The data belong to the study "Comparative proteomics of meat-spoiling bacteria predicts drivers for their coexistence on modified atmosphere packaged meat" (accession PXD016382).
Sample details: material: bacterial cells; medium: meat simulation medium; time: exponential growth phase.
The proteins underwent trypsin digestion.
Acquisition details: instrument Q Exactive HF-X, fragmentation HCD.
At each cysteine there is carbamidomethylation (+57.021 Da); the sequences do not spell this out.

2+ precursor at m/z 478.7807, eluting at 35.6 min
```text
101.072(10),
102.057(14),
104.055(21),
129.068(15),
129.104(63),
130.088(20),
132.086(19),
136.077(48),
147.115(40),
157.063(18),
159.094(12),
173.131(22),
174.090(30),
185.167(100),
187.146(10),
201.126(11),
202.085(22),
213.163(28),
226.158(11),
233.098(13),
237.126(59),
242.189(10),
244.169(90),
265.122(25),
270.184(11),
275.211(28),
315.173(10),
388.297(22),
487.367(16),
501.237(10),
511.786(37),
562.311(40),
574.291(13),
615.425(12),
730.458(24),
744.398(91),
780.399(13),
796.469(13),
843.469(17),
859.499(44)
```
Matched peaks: 147.12 = y1 | 244.17 = y2 | 237.13 = y4++ | 574.29 = y5 | 744.40 = y7 | 843.47 = y8 | 213.16 = b2 | 270.18 = b3 | 129.10 = y1-H2O | 130.09 = y1-NH3 | 226.16 = y2-H2O | 185.17 = a2 | 242.19 = a3
Top candidate: IVGLTNDPK (confidence 99%)
Elemental formula: C42H73N11O14; Theoretical neutral mass: 955.5338 Da; Error: +13.6 ppm; Explained intensity: 50%; Bonds covered: 7 of 8; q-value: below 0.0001; Neutral mass: 955.547 Da; Order not shown by the fragments: N6-D7